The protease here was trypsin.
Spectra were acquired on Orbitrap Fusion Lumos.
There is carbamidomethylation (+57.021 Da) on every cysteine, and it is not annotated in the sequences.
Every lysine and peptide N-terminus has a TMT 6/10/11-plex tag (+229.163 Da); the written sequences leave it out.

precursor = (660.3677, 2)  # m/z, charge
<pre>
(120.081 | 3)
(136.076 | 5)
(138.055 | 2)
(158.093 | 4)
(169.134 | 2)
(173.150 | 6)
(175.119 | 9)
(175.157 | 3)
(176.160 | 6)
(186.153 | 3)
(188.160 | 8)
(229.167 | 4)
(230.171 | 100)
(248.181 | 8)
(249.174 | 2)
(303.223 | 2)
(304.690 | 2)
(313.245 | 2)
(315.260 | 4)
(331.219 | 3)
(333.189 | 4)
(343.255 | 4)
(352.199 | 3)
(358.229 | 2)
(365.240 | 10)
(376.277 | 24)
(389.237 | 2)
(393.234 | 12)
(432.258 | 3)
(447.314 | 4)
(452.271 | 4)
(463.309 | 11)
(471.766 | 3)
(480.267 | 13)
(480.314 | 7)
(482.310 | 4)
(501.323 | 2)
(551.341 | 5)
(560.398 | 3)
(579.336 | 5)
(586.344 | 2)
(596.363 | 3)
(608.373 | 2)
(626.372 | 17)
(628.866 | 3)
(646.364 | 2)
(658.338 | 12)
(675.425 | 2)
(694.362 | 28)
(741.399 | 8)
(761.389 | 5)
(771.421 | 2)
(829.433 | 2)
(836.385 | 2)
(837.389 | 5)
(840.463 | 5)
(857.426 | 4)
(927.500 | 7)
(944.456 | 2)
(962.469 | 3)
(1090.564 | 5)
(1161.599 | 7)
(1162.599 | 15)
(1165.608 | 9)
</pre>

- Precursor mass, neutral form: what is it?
  1318.721 Da, i.e. (m/z − 1.00728) × 2.

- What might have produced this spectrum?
  YSVDYSK - 0.99

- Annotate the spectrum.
  230.17 [cleaved tag]; 694.36 [b4]; 376.28 [y1]; 626.37 [y3]; 480.27 [b2]; 393.23 [b1]; 463.31 [y2]; 365.24 [a1]; 741.40 [y4]; 927.50 [y6]; 136.08 [imm Y]; 579.34 [b3]; 840.46 [y5]; 551.34 [a3]; 857.43 [b5]; 452.27 [a2]; 829.43 [a5]; 944.46 [b6]

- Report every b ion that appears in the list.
  b1, b2, b3, b4, b5 and b6.

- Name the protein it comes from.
  ATP-sensitive inward rectifier potassium channel 11 (Kcnj11, Q61743), residues 326 to 332; it is shared, with other genes numbering 1.

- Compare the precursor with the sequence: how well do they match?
  Error +2.6 ppm vs. calculated m/z 660.3660.

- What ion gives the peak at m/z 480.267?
  Peak m/z 480.267 -> b2: the first 2 residues (YS), charge 1+.